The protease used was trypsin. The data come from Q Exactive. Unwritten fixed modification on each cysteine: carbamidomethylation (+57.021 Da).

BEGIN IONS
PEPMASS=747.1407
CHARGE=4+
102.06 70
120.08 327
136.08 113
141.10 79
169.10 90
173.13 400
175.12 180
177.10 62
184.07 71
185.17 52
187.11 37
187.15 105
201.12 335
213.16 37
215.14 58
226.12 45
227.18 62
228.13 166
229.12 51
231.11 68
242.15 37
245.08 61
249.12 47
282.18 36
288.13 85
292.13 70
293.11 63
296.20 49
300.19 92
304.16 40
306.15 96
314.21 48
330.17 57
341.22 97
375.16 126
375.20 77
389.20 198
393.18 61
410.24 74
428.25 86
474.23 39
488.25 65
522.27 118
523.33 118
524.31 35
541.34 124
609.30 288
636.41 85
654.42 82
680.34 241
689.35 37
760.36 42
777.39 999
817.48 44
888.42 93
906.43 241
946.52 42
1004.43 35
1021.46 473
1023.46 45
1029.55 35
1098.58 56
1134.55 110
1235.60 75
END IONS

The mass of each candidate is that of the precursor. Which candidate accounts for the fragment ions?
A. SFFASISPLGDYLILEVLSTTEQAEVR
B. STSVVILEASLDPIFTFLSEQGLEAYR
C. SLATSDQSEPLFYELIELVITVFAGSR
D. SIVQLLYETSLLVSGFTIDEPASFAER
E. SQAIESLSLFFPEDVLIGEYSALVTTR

Answer: D
Counting the matched b and y ions gives 1 for A, 1 for B, 3 for C, 19 for D and 1 for E.

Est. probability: 99%
Fragment matches:
102.06,E immonium
120.08,F immonium
136.08,Y immonium
141.10,int. PA-CO
169.10,int. PA
173.13,a2
175.12,y1
185.17,int. IV-CO
187.11,int. VS
187.15,int. TI-CO
201.12,b2
213.16,int. IV
215.14,int. TI
227.18,int. LL
228.13,int. VQ
229.12,int. ID
231.11,int. FT-H2O
242.15,int. QL
245.08,int. DE
249.12,int. FT
282.18,b3-H2O
288.13,int. GFT-H2O
292.13,int. SGF
293.11,int. YE
296.20,int. SLL-H2O
300.19,b3
304.16,y2
306.15,int. GFT
314.21,int. SLL
341.22,int. IVQ
375.20,y3
389.20,y7++
393.18,int. SGFT
410.24,b4-H2O
428.25,b4
474.23,int. PASFA
522.27,y4
523.33,b5-H2O
524.31,b5-NH3
541.34,b5
609.30,y5
636.41,b6-H2O
654.42,b6
680.34,y6
760.36,y7-NH3
777.39,y7
817.48,b7
888.42,y8-H2O
906.43,y8
946.52,b8
1004.43,y9-NH3
1021.46,y9
1134.55,y10
1235.60,y11